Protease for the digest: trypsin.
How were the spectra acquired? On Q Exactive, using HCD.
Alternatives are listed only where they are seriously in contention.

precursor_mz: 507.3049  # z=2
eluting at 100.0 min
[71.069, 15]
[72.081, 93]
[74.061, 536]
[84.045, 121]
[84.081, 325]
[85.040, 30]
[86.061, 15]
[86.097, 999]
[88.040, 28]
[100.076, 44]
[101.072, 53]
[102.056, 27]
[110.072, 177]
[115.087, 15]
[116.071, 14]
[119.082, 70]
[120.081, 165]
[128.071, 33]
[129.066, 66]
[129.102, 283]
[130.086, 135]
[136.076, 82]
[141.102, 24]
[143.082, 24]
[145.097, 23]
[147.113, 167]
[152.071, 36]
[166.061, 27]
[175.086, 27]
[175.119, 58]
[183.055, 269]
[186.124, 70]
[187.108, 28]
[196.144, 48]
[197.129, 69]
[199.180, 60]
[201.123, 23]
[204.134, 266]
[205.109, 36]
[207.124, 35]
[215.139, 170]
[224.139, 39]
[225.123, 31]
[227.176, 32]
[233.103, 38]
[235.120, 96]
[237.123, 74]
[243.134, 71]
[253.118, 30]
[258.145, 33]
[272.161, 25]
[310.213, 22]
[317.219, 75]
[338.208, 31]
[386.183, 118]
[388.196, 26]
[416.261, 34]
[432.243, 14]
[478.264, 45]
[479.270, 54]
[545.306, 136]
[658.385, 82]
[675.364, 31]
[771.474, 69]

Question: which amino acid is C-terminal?
R = arginine.

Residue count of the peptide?
8 amino acid residues.

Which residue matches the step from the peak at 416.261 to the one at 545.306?
The residue mass of glutamate (E) is 129.043, which matches the gap of 129.045.

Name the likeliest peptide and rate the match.
ELLIEQLR
Chance of being right: 98%
Also possible: none in contention

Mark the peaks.
immonium L/I 86.097
a2 215.139
y4 545.306
immonium E-H2O 84.045
y5 658.385
b2 243.134
y6 771.474
y1 175.119
immonium Q 101.072
y3 416.261
b3-H2O 338.208
b2-H2O 225.123
a1 102.056

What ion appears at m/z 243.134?
m/z 243.134 corresponds to b2, i.e. the first 2 residues (EL), charge 1+.

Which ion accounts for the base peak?
Ion immonium L/I is the peak at m/z 86.097: the immonium ion of leucine or isoleucine.

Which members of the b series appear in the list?
b2.

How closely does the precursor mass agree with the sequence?
The expected m/z is 507.3031, making the error +3.5 ppm.